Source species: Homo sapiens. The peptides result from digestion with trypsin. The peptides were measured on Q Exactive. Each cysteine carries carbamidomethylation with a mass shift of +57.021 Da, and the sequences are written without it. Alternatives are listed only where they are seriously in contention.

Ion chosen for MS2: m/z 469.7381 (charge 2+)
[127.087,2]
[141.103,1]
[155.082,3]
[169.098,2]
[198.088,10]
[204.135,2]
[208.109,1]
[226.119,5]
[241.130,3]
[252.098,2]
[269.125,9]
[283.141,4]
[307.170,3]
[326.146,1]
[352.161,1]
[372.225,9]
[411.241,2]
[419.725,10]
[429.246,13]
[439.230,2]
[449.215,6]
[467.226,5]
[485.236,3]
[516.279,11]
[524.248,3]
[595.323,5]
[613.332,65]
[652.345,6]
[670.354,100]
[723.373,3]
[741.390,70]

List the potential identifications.
1) (carb)-GPAGPSGPAGK | 85%

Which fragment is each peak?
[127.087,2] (int GP-CO)
[141.103,1] (int PA-CO)
[155.082,3] (int GP)
[169.098,2] (int PA)
[198.088,10] (b2)
[204.135,2] (y2)
[208.109,1] (unassigned)
[226.119,5] (int PAG)
[241.130,3] (a3)
[252.098,2] (unassigned)
[269.125,9] (b3)
[283.141,4] (int GPAG)
[307.170,3] (y7^2+)
[326.146,1] (b4)
[352.161,1] (unassigned)
[372.225,9] (y4)
[411.241,2] (unassigned)
[419.725,10] (y10^2+)
[429.246,13] (y5)
[439.230,2] (unassigned)
[449.215,6] (unassigned)
[467.226,5] (int PAGPSG)
[485.236,3] (unassigned)
[516.279,11] (y6)
[524.248,3] (unassigned)
[595.323,5] (y7-H2O)
[613.332,65] (y7)
[652.345,6] (y8-H2O)
[670.354,100] (y8)
[723.373,3] (y9-H2O)
[741.390,70] (y9)

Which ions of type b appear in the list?
b2, b3 and b4.

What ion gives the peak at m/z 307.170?
The ion y7^2+ gives the peak at m/z 307.170; it corresponds to the last 7 residues (PSGPAGK), charge 2+.

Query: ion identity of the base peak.
The annotation at m/z 670.354 is y8, which stands for the last 8 residues (GPSGPAGK), charge 1+.

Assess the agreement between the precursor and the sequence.
Error -0.1 ppm vs. calculated m/z 469.7381.